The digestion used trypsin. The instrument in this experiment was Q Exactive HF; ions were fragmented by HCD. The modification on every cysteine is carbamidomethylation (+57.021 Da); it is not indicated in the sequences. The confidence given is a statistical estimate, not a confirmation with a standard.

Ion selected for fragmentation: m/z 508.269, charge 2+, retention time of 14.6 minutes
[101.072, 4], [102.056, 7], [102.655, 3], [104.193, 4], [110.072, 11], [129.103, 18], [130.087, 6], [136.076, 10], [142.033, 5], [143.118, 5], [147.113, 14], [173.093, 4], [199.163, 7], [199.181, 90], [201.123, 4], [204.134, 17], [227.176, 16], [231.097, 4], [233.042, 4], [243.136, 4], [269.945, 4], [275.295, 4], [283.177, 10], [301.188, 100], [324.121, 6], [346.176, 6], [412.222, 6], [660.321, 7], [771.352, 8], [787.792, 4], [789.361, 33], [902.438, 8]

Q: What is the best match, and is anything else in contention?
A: LIEETEPGK (0.99)

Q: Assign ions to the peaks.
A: immonium E at 102.056; y1-H2O at 129.103; y1-NH3 at 130.087; y1 at 147.113; a2 at 199.181; y2 at 204.134; b2 at 227.176; ET internal at 231.097; IE internal at 243.136; y3-H2O at 283.177; y3 at 301.188; y4-H2O at 412.222; y6 at 660.321; y7-H2O at 771.352; y7 at 789.361; y8 at 902.438

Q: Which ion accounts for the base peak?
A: The signal at m/z 301.188 is annotated y3: the last 3 residues (PGK), charge 1+.

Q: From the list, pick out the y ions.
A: y1, y2, y3, y6, y7 and y8.

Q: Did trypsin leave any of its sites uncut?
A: Zero.

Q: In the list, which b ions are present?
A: b2.